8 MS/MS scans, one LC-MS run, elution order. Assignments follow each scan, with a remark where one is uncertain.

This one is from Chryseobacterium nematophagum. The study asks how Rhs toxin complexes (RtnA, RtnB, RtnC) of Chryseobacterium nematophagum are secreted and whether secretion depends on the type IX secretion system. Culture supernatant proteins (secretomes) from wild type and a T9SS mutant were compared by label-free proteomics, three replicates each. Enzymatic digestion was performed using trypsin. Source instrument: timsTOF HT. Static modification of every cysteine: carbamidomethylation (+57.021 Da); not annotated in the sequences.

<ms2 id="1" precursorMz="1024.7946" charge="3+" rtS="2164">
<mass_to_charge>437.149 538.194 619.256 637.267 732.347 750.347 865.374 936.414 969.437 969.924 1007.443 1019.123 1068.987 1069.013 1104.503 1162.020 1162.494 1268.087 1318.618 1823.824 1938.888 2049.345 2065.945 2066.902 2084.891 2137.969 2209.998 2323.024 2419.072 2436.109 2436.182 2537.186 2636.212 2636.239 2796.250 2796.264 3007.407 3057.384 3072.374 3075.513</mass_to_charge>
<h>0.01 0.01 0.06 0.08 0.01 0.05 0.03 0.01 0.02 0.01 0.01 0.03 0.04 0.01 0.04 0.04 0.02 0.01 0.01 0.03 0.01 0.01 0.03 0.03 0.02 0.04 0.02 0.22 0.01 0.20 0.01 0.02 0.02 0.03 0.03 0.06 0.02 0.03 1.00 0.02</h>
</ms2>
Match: FECTVIDAAQNGVM[Oxidation]DSSSRPNADDSTLR, probability 90%
Mods: oxidation on M14
Chemical formula: C123H198N38O50S2
Monoisotopic mass: 3071.3560 Da
Precursor error: +1.9 ppm
Explained intensity: 87%
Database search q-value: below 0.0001
Identified fragments:
437.149	b3
538.194	b4
619.256	b5-H2O
637.267	b5
732.347	b6-H2O
750.347	b6
865.374	b7
936.414	b8
969.437	y18^2
1007.443	b9
1019.123	prec-NH3^3
1068.987	y20^2
1104.503	y21^2
1162.020	y22^2
1268.087	y24^2
1318.618	y12
1823.824	y17
2065.945	y19
2066.902	b19-H2O
2084.891	b19
2323.024	y22
2419.072	y23-NH3
2436.109	y23
2636.212	y25
2796.250	y26
3072.374	prec

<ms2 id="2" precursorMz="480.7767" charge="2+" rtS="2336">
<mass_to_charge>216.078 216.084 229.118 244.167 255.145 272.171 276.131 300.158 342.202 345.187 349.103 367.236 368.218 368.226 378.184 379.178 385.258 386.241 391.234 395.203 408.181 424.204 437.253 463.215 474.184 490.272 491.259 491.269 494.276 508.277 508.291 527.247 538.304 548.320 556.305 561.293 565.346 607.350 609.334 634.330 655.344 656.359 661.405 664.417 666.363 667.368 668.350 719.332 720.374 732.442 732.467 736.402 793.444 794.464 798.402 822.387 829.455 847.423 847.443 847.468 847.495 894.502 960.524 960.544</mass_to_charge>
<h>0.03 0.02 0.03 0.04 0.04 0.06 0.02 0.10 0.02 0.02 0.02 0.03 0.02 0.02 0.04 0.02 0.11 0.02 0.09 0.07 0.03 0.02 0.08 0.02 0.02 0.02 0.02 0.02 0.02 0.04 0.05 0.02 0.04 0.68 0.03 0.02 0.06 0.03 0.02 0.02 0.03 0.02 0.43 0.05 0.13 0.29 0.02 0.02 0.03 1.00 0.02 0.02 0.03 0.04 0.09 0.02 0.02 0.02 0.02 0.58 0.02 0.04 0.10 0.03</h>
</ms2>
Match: none found
Seems to contain ions of: KEHLVEATNTEVKVYR, 4+, precursor 479.76. Ions: b3 395.203, y3 437.253, b4 508.291, y4 565.346, y5 664.417, b6 736.402, y7 894.502

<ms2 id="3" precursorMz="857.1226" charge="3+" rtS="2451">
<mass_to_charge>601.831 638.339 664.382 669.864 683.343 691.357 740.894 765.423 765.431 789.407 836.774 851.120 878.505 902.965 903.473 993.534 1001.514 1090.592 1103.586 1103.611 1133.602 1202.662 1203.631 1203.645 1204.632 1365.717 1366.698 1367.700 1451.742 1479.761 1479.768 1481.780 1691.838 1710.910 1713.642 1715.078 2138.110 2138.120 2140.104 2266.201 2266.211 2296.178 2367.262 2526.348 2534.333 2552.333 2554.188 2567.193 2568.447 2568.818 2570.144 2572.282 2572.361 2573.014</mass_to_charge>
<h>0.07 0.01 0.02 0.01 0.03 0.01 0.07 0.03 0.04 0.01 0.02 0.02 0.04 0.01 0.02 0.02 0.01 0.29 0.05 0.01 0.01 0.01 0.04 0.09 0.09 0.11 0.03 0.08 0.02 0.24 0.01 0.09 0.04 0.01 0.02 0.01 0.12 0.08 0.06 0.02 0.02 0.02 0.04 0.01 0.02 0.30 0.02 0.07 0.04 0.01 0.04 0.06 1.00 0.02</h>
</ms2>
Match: TTTKPSRTMVVYNPDITNYIVR, probability 99%
Mods: none
Chemical formula: C113H185N31O35S
Monoisotopic mass: 2568.3370 Da
Precursor error: +3.5 ppm
Explained intensity: 37%
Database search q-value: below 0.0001
Taxon: Chryseobacterium nematophagum
Identified fragments:
601.831	b11^2
664.382	y5
765.423	y6
851.120	prec-H2O^3
878.505	y7
902.965	b16^2
993.534	y8
1001.514	b18-H2O^2
1090.592	y9
1103.586	b10
1133.602	y19^2
1202.662	b11
1204.632	y10
1365.717	b12
1367.700	y11
1479.761	b13
1691.838	b15
2138.110	y18
2266.201	y19
2296.178	b20
2367.262	y20

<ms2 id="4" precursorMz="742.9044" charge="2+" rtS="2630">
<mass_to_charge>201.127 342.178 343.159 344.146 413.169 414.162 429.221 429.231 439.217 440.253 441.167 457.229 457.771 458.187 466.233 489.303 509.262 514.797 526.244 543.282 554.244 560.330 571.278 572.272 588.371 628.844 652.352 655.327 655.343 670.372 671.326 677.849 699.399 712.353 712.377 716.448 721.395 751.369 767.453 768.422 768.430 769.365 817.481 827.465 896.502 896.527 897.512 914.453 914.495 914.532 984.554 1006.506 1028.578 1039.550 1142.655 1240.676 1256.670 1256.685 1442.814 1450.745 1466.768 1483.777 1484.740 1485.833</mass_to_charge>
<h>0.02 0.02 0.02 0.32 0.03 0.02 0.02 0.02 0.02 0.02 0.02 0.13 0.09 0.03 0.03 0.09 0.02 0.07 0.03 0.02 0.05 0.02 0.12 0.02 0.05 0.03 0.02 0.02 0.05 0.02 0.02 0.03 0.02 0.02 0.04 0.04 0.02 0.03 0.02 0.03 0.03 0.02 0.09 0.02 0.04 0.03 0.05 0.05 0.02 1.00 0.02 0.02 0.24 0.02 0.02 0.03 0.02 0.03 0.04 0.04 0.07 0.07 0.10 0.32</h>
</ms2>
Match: none found

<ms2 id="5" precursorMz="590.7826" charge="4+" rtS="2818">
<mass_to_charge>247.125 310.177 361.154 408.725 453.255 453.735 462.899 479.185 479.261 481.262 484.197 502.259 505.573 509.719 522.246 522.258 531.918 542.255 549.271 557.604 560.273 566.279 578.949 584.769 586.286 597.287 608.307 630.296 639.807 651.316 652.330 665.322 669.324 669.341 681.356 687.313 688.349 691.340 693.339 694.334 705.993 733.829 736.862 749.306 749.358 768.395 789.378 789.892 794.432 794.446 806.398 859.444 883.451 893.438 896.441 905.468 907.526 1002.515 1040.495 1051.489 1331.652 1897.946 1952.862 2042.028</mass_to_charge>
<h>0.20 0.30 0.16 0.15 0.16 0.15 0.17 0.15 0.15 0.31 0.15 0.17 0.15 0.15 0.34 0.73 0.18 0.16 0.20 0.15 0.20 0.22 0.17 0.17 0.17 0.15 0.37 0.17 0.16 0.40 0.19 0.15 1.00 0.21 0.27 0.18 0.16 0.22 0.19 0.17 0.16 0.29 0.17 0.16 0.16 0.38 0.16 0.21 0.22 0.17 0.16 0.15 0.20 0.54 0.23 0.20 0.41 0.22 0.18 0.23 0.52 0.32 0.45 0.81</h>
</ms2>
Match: NM[Oxidation]GFEGVHLDIEPHVFPDYK, probability 99%
Mods: oxidation on M2
Chemical formula: C108H154N26O32S
Monoisotopic mass: 2359.0943 Da
Precursor error: +3.0 ppm
Explained intensity: 34%
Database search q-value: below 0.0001
Identified fragments:
310.177	y2
479.261	internal HLDI
522.258	y4
566.279	y9^2
586.286	prec-H2O^4
651.316	y5-H2O
669.324	y5
687.313	b7-CH4SO
693.339	internal PHVFPD
749.358	y19^3
768.395	y6
883.451	y15^2
905.468	y7
1002.515	y8
2042.028	y17

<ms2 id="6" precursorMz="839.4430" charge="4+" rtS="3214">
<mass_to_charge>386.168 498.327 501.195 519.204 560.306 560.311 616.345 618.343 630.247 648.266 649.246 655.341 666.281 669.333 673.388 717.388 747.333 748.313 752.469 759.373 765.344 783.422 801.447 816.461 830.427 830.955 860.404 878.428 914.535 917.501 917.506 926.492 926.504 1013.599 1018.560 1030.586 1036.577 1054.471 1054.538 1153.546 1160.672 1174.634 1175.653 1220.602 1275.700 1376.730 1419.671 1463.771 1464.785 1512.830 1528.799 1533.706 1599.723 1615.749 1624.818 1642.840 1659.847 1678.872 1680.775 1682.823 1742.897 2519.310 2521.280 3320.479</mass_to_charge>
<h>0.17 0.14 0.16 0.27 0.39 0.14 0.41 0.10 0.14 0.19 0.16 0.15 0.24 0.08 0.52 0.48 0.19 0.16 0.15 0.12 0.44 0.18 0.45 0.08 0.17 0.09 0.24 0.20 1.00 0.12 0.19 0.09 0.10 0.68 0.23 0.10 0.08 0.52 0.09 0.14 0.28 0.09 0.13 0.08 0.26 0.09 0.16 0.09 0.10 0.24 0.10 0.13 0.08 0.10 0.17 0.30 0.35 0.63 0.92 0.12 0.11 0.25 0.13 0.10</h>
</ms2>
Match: NLPALM[Oxidation]TTQITTYTYNPQIGVTSITPTSGVR, probability 60%
Identified fragments:
616.345	y6
717.388	y7
917.506	y9
1018.560	y10
1174.634	y12
1512.830	y15

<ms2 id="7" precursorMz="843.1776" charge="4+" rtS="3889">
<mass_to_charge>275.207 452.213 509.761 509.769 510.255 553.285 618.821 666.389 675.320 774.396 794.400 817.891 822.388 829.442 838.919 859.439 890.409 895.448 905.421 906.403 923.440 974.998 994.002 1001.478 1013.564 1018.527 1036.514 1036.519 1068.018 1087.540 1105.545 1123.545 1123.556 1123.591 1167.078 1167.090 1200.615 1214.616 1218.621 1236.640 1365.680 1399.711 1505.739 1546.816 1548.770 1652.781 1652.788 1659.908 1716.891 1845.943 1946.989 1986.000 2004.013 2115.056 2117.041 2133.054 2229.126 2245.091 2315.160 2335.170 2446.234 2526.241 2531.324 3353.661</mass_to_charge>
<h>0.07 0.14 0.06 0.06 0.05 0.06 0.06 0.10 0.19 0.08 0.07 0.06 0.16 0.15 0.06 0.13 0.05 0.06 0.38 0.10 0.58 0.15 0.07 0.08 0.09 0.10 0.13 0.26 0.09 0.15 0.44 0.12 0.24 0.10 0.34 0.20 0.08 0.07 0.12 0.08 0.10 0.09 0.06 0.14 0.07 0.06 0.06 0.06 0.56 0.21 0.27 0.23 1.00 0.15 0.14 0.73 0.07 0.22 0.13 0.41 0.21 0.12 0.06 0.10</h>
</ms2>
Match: FREAGNFTISLEGTEGLFSNGQAIYLYDKK as its M+1 isotope, probability 90%
Mods: none
Chemical formula: C153H230N38O48
Monoisotopic mass: 3367.6725 Da
Explained intensity: 71%
Identified fragments:
275.207	y2
509.761	b9-H2O^2
510.255	b9-NH3^2
553.285	b10-H2O^2
618.821	b11^2
666.389	y5
675.320	b6
817.891	b15-H2O^2
822.388	b7
829.442	y6
905.421	b8-H2O
906.403	b8-NH3
923.440	b8
994.002	y18-NH3^2
1013.564	y8
1018.527	b9-H2O
1036.519	b9
1105.545	b10-H2O
1123.556	b10
1167.090	y21^2
1214.616	y22-H2O^2
1218.621	b11-H2O
1236.640	b11
1365.680	b12
1399.711	y12
1505.739	b14-H2O
1546.816	y13
1652.788	b15
1716.891	y15
1845.943	y16
1946.989	y17
1986.000	y18-H2O
2004.013	y18
2115.056	y19-H2O
2133.054	y19
2229.126	y20-NH3
2315.160	y21-H2O
2446.234	y22

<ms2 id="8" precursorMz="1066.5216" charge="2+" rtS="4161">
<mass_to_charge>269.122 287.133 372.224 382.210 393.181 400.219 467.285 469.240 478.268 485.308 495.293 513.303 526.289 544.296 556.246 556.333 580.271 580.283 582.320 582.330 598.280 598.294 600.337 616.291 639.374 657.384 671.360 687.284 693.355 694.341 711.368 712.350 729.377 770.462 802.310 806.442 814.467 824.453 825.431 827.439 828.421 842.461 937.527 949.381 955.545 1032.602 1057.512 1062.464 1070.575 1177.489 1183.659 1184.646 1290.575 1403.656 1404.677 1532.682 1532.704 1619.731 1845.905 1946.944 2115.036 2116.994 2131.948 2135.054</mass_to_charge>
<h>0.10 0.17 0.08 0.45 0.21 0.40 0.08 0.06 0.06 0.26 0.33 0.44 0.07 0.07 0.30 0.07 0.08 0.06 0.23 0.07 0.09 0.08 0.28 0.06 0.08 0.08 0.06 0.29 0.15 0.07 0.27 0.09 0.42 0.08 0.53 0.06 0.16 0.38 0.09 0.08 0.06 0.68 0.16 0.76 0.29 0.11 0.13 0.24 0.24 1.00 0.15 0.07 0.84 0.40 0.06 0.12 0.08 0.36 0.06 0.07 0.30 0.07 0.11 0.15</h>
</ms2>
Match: GQTILSELIDIFDMYDMK, probability 99%
Mods: none
Chemical formula: C95H150N20O31S2
Monoisotopic mass: 2131.0217 Da
Precursor error: +3.2 ppm
Explained intensity: 81%
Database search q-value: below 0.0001
Identified fragments:
269.122	b3-H2O
287.133	b3
372.224	a4
382.210	b4-H2O
393.181	y3
400.219	b4
485.308	a5
495.293	b5-H2O
513.303	b5
556.246	y4
582.320	b6-H2O
600.337	b6
687.284	y5
711.368	b7-H2O
712.350	b7-NH3
729.377	b7
802.310	y6
814.467	a8
824.453	b8-H2O
825.431	b8-NH3
842.461	b8
937.527	b9-H2O
949.381	y7
955.545	b9
1057.512	prec-H2O^2
1062.464	y8
1070.575	b10
1177.489	y9
1183.659	b11
1290.575	y10
1403.656	y11
1532.704	y12
1619.731	y13
1845.905	y15
1946.944	y16